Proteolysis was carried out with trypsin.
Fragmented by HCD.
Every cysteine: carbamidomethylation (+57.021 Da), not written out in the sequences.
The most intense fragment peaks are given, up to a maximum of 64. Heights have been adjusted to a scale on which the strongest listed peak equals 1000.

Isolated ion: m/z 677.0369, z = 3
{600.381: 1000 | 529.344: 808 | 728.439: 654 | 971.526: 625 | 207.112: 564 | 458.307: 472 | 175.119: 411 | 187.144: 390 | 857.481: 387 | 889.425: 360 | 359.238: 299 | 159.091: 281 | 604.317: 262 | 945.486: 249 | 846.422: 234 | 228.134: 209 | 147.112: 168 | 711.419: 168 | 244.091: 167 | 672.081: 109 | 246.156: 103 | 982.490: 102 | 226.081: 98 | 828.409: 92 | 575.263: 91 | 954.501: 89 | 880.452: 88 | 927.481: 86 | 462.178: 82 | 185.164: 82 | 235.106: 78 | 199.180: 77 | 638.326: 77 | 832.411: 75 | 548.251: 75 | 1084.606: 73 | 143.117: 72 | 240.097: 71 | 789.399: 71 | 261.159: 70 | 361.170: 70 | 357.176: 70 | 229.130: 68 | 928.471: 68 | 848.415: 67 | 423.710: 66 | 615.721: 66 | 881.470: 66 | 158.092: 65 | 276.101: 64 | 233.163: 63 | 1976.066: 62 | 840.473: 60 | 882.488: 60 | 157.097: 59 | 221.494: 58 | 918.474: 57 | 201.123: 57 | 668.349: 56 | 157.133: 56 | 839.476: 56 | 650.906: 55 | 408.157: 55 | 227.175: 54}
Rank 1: TLWM[Oxidation]QLGVINEQAAVLAR
P(correct): 99%
Not ruled out: none close
Molecular formula: C90H149N25O26S
Monoisotopic mass: 2028.0826 Da
Precursor error: +3.1 ppm
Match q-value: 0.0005
Neutral mass: 2028.089 Da
Order not fixed by the main ion series: T1-M4, Q5-L6
Assigned peaks: 157.097 (int. GV), 158.092 (y1-NH3), 159.091 (imm. W), 175.119 (y1), 187.144 (a2), 226.081 (int. NE-H2O), 228.134 (int. IN), 229.130 (y2-NH3), 244.091 (int. NE), 246.156 (y2), 276.101 (int. M[Oxidation]Q), 357.176 (int. INE), 359.238 (y3), 458.307 (y4), 462.178 (int. WM[Oxidation]Q), 529.344 (y5), 548.251 (b4), 575.263 (int. LWM[Oxidation]Q), 600.381 (y6), 711.419 (y7-NH3), 728.439 (y7), 789.399 (b6), 828.409 (b7-H2O), 839.476 (y8-H2O), 840.473 (y8-H2O M+1), 846.422 (b7), 857.481 (y8), 927.481 (b8-H2O), 945.486 (b8), 954.501 (y9-NH3), 971.526 (y9), 1084.606 (y10)